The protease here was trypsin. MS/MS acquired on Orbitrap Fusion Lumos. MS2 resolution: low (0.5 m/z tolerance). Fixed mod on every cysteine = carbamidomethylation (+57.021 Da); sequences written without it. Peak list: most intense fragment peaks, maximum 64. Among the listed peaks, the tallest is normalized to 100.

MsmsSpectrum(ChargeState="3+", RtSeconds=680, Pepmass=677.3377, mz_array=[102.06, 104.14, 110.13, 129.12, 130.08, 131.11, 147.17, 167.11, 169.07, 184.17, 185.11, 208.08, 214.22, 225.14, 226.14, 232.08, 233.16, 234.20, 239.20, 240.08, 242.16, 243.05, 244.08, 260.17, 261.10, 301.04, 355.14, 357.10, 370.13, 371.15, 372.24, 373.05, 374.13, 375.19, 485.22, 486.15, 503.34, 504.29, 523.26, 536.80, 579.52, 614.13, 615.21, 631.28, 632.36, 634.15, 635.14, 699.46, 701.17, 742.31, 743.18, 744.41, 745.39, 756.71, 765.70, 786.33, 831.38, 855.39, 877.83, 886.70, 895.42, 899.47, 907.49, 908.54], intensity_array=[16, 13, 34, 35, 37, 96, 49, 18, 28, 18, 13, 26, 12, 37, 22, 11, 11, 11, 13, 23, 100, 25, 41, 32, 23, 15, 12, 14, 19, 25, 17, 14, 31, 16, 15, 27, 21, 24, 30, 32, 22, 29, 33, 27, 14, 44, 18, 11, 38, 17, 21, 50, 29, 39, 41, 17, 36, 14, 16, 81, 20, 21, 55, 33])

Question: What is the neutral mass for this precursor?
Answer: The m/z less the proton mass (1.00728), all multiplied by 3, is 2028.991 Da.

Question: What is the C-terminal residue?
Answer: It is lysine (K).

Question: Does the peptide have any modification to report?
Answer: No.

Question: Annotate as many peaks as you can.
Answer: y1 +K at 147.17, y2 +L at 260.17, y3 +N at 374.13, y4 +E at 503.34, y5 +Q at 631.28, y6 +L at 744.41, y7 +Y at 907.49, y8^2 +H at 523.26, y9^2 +I at 579.52, y11^2 +NE at 701.17, y12^2 +E at 765.70, y13^2 +M at 831.38, y14^2 +Q at 895.42, b2 +IQ at 242.16, b3 +Q at 370.13, y1-H2O at 129.12, b2-NH3 at 225.14, b7-H2O at 855.39, a2 at 214.22, M immonium at 104.14, H immonium at 110.13, y5+i at 632.36, y6+i at 745.39, y7+i at 908.54

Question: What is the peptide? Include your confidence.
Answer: {"IQQMENEIHYLQENLK": "very strong"}

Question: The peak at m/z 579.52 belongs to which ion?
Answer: The annotation at m/z 579.52 is y9^2, which stands for the last 9 residues (IHYLQENLK), charge 2+.